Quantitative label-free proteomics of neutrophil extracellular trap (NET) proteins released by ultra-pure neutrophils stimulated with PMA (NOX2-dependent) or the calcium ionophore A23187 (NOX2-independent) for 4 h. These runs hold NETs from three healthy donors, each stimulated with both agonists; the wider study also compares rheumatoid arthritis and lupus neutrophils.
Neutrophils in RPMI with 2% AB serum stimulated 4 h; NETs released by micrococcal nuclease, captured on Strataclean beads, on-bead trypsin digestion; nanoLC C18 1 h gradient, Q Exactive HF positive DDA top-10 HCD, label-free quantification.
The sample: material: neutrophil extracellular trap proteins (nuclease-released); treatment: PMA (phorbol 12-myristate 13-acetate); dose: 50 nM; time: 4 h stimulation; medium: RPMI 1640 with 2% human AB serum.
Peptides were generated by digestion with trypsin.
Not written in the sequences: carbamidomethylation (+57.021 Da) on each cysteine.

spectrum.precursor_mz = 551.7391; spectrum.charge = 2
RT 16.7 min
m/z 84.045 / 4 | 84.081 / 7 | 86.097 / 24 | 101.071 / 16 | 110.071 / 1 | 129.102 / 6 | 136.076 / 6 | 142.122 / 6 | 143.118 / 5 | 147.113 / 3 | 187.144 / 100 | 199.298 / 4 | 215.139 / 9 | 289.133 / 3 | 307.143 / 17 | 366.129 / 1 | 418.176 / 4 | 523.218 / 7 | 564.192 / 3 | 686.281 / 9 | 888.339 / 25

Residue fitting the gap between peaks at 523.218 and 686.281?
Gap: 163.063 | Match: tyrosine (Y) | Residue mass: 163.063

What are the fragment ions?
y1 = 147.113, y2 = 307.143, y4 = 523.218, y5 = 686.281, y7 = 888.339, b2 = 215.139, y1-H2O = 129.102, y2-H2O = 289.133, y3-H2O = 418.176, a2 = 187.144, internal SDY = 366.129, Imm-E-H2O = 84.045, Imm-K-NH3 = 84.081, Imm-L/I = 86.097, Imm-Y = 136.076

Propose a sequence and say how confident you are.
1. TISDYSECK [99%]

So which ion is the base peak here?
m/z 187.144 is labelled a2, which refers to the first 2 residues (TI), charge 1+, minus CO.

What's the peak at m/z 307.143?
Peak m/z 307.143 -> y2: the last 2 residues (CK), charge 1+.

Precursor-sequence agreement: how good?
The m/z should be 551.7397 in theory, so the error is -1.1 ppm.